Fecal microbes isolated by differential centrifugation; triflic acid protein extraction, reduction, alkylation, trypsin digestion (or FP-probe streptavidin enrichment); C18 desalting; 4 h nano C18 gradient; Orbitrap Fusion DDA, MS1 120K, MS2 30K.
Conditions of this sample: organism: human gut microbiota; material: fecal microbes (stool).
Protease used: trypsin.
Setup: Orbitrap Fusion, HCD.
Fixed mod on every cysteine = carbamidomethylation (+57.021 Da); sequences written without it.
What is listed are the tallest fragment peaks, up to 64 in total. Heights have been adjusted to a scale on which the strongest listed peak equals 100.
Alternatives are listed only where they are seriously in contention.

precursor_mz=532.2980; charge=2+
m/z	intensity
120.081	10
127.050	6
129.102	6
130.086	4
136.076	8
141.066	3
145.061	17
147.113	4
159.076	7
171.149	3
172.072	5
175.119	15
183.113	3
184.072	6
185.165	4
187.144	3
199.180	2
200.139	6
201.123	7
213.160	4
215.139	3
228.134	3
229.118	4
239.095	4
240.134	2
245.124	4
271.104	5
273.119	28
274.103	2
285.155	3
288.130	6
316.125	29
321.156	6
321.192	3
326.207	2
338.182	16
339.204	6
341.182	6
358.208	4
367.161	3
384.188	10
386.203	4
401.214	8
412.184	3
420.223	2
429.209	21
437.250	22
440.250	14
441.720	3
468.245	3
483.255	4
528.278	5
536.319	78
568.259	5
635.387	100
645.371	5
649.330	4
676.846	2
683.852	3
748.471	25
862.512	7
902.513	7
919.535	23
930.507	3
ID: [Carbamyl]-TGNIVVVYR - 90%
Modified residues: carbamylation on the N-terminus | Chemical formula: C47H78N14O14 | Calculated monoisotopic mass: 1062.5822 Da | Precursor mass error: -0.7 ppm | Share of listed intensity explained: 69% | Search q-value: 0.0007
Fragment matches: Imm-Y (136.076); b1 (145.061); int. GN (172.072); y1 (175.119); b2-H2O (184.072); int. IV-CO (185.165); int. NI-CO (200.139); int. IV (213.160); int. NI (228.134); int. GNI (285.155); a3 (288.130); b3 (316.125); y2-NH3 (321.156); y2 (338.182); a4 (401.214); b4-NH3 (412.184); y3-NH3 (420.223); b4 (429.209); y3 (437.250); b5 (528.278); y4 (536.319); y5 (635.387); y6 (748.471); y7 (862.512); y8-NH3 (902.513); y8 (919.535)